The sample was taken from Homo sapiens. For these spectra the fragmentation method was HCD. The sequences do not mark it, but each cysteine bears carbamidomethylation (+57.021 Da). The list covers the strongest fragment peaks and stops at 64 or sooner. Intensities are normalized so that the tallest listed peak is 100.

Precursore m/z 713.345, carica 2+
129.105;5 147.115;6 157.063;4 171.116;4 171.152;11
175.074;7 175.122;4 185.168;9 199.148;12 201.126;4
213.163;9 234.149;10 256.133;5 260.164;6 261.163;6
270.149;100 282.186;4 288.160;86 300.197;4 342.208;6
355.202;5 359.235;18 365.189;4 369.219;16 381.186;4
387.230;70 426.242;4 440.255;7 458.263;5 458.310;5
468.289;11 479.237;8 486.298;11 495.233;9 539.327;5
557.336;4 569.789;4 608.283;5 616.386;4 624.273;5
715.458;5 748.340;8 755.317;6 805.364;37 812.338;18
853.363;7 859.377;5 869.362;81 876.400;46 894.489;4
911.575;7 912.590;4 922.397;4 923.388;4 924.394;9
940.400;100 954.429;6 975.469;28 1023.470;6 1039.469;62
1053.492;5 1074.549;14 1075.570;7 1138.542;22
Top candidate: SSIVVAGGMENM(+15.99)SK [55%]; alternatively SSIVVAGGM(+15.99)ENMSK [40%]
Same sequence; the site is what is uncertain.
Taxon: Homo sapiens
Interpreted peaks, taking the likeliest candidate: 940.400 -> y(9), 270.149 -> b(3)-H2O, 288.160 -> b(3), 869.362 -> y(8), 387.230 -> b(4), 1039.469 -> y(10), 876.400 -> y(9)-CH4SO, 805.364 -> y(8)-CH4SO, 975.469 -> y(10)-CH4SO, 1138.542 -> y(11), 812.338 -> y(7), 359.235 -> a(4), 369.219 -> b(4)-H2O, 199.148 -> int. VV, 171.152 -> int. VV-CO, 468.289 -> b(5)-H2O, 486.298 -> b(5), 234.149 -> y(2), 213.163 -> int. IV, 495.233 -> y(4), 185.168 -> int. IV-CO, 748.340 -> y(7)-CH4SO, 175.074 -> b(2), 755.317 -> y(6), 260.164 -> a(3), 147.115 -> y(1), 129.105 -> y(1)-H2O, 624.273 -> y(5), 539.327 -> b(6)-H2O, 300.197 -> int. SIV, 557.336 -> b(6), 201.126 -> int. SI, 381.186 -> y(3), 922.397 -> y(9)-H2O, 282.186 -> int. SIV-H2O, 157.063 -> b(2)-H2O, 171.116 -> int. VA